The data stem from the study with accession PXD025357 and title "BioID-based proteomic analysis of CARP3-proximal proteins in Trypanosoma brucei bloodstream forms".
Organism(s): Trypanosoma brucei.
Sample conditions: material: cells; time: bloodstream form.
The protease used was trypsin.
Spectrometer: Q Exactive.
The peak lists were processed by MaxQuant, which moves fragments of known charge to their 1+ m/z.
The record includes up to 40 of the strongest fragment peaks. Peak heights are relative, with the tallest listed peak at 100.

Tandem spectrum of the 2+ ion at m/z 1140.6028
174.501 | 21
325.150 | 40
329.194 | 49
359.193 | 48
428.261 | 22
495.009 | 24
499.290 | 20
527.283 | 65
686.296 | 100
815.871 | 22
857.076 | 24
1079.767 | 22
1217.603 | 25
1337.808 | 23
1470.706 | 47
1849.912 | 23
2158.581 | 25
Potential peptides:
#1 VAPGSTIALGTLVAEITPDDPSK[Formyl], probability 35%
Measured neutral mass: 2279.191 Da
Ion assignments: y6 (686.30), int PGSTIA (527.28), y3 (359.19), y14 (1470.71)